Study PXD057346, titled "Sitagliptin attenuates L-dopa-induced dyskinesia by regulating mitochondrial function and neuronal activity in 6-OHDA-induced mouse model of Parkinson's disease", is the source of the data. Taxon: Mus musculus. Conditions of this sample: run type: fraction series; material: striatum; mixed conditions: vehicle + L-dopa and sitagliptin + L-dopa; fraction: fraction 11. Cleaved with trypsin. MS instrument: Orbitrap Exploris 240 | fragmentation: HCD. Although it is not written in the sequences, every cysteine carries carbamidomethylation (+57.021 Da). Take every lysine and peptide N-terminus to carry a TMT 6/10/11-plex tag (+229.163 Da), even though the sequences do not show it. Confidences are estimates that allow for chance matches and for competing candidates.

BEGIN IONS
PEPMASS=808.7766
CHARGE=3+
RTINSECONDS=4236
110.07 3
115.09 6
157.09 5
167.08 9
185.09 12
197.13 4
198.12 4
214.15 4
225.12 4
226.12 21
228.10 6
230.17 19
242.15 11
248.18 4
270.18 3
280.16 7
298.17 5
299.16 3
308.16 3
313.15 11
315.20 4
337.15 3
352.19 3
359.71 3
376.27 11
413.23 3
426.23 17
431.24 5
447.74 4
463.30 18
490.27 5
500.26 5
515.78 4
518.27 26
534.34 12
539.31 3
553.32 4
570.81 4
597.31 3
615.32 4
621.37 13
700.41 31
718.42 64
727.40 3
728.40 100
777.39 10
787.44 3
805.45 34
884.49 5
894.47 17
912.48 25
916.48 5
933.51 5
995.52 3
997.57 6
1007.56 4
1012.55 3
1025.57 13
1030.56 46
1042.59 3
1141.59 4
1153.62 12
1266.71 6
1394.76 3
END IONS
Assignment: SNSPLPSIQLQPQSPSASK, 99%
Chemical formula: C100[13C]8H180N26[15N]2O34
Calculated mass: 2423.3426 Da
Precursor error: -14.3 ppm
Protein: Protocadherin 1 (Pcdh1, F7BJK1)
Protein positions: 810-828
Species: Mus musculus
Measured neutral mass: 2423.308 Da
Order not shown by the fragments: S1-N2, P6-S7
Peak annotations: 728.40: b5 | 718.42: y5 | 1030.56: y8 | 805.45: y6 | 700.41: y5-H2O | 518.27: b3 | 912.48: b7 | 226.12: int. QP | 230.17: whole tag | 463.30: y2 | 426.23: int. PSIQ | 894.47: b7-H2O | 1025.57: b8 | 621.37: y4 | 185.09: int. SP | 534.34: y3 | 1153.62: b9 | 376.27: y1 | 313.15: int. PQS | 242.15: int. IQ | 167.08: int. SP-H2O | 280.16: int. SPL-H2O | 997.57: a8 | 1266.71: b10 | 884.49: a7 | 500.26: b3-H2O | 157.09: int. SP-CO | 933.51: y7 | 431.24: b2 | 916.48: y7-NH3 | 298.17: int. SPL | 490.27: a3 | 198.12: int. QP-CO | 570.81: y9-H2O++ | 1007.56: b8-H2O | 615.32: b4 | 515.78: y8++ | 1141.59: y9-NH3 | 214.15: int. IQ-CO | 1012.55: y8-H2O | 1394.76: b11 | 787.44: y6-H2O | 359.71: y5++ | 539.31: int. PSIQL | 413.23: b2-H2O | 597.31: b4-H2O